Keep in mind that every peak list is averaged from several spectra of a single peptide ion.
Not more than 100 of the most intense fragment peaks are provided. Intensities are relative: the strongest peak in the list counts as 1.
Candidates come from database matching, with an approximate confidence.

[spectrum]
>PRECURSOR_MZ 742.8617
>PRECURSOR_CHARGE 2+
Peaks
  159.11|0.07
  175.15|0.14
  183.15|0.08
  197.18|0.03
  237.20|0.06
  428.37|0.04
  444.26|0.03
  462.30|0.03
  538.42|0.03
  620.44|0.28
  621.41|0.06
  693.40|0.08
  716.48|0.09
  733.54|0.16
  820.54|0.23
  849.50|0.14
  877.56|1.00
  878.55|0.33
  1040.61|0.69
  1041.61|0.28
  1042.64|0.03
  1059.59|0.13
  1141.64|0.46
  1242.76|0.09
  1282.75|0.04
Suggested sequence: GQGTTYGSILNSMR 99%
Elemental formula: C61H101N19O22S | Monoisotopic mass: 1483.7089 Da | Explained intensity: 84% | Bond coverage: 8 of 13
Fragment annotation:
m/z 175.15: y1
m/z 428.37: b5-NH3
m/z 620.44: y5
m/z 621.41: y5 iso1
m/z 716.48: y6-NH3
m/z 733.54: y6
m/z 820.54: y7
m/z 877.56: y8
m/z 878.55: y8 iso1
m/z 1040.61: y9
m/z 1041.61: y9 iso1
m/z 1141.64: y10
m/z 1242.76: y11

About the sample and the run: Sample origin: Zea mays. Peptides were fragmented with HCD. Fragment m/z values are accurate only to about 0.5.